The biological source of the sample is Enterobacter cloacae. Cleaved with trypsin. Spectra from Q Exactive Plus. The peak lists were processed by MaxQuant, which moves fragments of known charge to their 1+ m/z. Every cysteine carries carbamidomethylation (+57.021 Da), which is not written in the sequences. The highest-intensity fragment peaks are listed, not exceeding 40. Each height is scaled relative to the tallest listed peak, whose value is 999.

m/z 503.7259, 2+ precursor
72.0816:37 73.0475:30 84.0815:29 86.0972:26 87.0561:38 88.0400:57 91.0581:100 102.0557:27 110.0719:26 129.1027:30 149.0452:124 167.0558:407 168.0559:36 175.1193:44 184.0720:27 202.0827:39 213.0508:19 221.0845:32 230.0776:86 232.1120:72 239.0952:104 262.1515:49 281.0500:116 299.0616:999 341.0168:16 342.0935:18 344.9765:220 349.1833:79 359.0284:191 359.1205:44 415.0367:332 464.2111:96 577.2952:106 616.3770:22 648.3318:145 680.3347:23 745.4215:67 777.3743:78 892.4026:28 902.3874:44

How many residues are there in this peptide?
The peptide is 9 residues long.

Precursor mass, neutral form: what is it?
Multiplying (m/z − 1.00728) by 2 gives a neutral mass of 1005.437 Da.

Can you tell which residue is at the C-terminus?
It is arginine (R).

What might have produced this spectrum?
NDEALDSSR (prob. 0.99)

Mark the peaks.
86.10 immonium L/I, 87.06 a1, 88.04 immonium D, 102.06 immonium E, 175.12 y1, 202.08 a2, 213.05 b2-NH3, 230.08 b2, 262.15 y2, 342.09 b3-NH3, 349.18 y3, 359.12 b3, 464.21 y4, 577.30 y5, 648.33 y6, 777.37 y7, 892.40 y8

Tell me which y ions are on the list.
y1, y2, y3, y4, y5, y6, y7 and y8.

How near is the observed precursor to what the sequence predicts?
The error is +0.9 ppm relative to the theoretical m/z of 503.7254.